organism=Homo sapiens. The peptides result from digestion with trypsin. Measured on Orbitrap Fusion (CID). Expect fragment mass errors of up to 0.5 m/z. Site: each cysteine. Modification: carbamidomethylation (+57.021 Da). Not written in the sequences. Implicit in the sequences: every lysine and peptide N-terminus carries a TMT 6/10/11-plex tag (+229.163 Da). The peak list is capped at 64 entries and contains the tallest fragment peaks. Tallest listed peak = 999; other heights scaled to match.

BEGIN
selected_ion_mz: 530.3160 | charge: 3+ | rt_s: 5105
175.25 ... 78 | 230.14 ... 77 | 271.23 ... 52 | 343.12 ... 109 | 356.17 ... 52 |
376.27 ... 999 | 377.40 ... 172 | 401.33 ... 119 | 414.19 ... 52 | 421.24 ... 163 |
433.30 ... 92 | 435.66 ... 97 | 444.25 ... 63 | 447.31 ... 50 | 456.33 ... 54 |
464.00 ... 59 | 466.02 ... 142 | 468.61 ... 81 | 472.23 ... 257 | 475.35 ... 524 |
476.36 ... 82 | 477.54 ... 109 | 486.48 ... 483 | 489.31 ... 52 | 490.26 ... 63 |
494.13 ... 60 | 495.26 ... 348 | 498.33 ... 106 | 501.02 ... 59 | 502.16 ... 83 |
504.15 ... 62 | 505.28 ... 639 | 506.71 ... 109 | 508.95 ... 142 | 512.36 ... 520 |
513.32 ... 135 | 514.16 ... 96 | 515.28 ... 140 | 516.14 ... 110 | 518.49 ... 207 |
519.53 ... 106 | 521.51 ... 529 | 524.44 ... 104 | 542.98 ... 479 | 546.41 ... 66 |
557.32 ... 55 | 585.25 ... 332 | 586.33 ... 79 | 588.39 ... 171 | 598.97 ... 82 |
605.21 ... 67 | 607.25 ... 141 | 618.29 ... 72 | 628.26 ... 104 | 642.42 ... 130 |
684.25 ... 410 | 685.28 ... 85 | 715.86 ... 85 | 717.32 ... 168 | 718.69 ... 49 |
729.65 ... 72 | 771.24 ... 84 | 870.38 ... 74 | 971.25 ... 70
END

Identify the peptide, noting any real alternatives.
LAEVSQNIEK
Estimated confidence: very high, 99%

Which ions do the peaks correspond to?
376.27: y(1)
505.28: y(2)
618.29: y(3)
588.39: y(8)^2
343.12: b(1)
414.19: b(2)
642.42: b(4)
486.48: b(7)^2
542.98: b(8)^2
607.25: b(9)^2
356.17: b(5)-H2O^2
477.54: b(7)-H2O^2
377.40: y(1) 13C

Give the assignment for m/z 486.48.
Assignment for m/z 486.48: b(7)^2, i.e. the first 7 residues (LAEVSQN), charge 2+.

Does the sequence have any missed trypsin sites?
There are none.

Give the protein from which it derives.
Formin-binding protein 1 (FNBP1, Q96RU3), residues 458 to 467.

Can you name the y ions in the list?
y1, y2, y3 and y8.